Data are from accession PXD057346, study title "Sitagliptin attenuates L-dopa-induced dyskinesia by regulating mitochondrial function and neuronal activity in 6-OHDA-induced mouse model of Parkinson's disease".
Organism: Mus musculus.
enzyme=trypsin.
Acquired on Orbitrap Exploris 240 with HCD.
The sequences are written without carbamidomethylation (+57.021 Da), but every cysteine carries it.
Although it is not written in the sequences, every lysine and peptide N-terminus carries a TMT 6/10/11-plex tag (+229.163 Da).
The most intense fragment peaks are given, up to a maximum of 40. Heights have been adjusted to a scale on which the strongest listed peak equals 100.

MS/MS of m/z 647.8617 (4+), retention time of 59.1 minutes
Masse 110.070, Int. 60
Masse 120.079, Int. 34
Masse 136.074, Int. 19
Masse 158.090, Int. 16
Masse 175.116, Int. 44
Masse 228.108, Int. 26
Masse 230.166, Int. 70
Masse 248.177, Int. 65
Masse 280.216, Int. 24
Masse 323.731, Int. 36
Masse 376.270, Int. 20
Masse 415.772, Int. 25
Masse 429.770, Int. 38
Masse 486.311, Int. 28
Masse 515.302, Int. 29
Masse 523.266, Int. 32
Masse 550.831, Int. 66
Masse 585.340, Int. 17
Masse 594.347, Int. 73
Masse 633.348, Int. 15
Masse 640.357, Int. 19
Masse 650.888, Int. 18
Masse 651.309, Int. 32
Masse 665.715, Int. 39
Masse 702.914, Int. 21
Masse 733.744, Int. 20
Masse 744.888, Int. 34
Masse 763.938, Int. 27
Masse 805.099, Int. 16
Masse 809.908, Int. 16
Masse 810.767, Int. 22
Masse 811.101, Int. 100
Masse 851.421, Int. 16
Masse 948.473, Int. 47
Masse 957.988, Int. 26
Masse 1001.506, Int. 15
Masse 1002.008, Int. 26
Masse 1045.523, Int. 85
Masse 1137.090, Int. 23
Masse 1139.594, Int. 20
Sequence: KSPSLESLSRPPSLGFGNTR
Certainty: 0.99
PTMs: only the fixed ones | Molecular formula: C108[13C]8H192N30[15N]2O34 | Calculated monoisotopic mass: 2587.4488 Da | Error: -12.0 ppm | Intensity explained: 61% | Bonds covered: 14 of 19 | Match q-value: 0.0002 | From protein: Cytospin-B (Specc1, Q5SXY1) | Location: 911-930
Annotated peaks: [(1045.523, "y10"), (594.347, "b7 2+"), (230.166, "intact tag"), (550.831, "b6 2+"), (948.473, "y9"), (175.116, "y1"), (665.715, "b15 3+"), (429.770, "b4 2+"), (120.079, "immonium F"), (744.888, "y14 2+"), (523.266, "y10 2+"), (651.309, "y6"), (515.302, "b10 3+"), (486.311, "b5 2+"), (763.938, "b10-NH3 2+"), (1002.008, "y19 2+ iso1"), (957.988, "y18 2+"), (733.744, "b17 3+"), (650.888, "b8 2+"), (585.340, "b7-H2O 2+"), (851.421, "y8"), (158.090, "y1-NH3"), (1001.506, "y19 2+")]